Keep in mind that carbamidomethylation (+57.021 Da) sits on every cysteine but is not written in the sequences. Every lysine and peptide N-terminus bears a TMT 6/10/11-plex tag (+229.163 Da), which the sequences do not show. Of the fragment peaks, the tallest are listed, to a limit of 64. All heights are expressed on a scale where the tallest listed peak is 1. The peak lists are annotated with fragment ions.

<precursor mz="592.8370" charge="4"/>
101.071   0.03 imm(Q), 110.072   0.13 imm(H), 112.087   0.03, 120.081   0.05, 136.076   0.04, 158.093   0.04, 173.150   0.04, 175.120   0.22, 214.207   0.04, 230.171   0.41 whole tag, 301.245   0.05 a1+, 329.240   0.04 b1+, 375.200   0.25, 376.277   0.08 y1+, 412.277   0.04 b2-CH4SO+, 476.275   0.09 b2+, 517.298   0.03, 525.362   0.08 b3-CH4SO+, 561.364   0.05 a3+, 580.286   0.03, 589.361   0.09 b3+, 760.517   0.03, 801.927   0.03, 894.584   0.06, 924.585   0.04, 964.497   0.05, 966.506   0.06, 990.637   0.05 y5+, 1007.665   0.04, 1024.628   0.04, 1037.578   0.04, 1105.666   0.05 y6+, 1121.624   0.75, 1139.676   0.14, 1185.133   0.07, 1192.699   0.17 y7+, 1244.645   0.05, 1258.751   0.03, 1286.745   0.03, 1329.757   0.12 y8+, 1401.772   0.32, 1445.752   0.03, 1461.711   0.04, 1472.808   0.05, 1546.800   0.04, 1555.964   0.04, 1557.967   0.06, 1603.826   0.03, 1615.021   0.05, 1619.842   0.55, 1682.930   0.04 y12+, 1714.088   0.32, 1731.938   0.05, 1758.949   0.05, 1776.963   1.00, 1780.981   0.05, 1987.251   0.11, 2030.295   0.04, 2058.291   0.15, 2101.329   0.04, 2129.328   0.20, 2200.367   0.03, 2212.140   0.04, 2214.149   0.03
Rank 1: VM[Oxidation]LPPGAQHSDEKGAK - fairly high
Bonds covered: 9 of 15 | Source protein: Afadin (AFDN, P55196) | Residues: 300-315 | Protein's organism: Homo sapiens

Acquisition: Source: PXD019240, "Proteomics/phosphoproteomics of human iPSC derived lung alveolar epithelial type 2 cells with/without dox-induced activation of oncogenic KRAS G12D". Organism: Homo sapiens. Sample details: strain: iPSC line with NKX2-1 GFP and SFTPC tdTomato reporters; material: iPSC-derived alveolar epithelial type 2 cells; genotype: doxycycline-inducible KRAS G12D in AAVS1; extract: whole proteome; tmt mix: doxycycline vs vehicle. Digestion of the proteins employed trypsin. Instrument | Q Exactive HF-X. These are deconvoluted peaks, so an ion of higher charge, the precursor included, can appear at its 1+ m/z.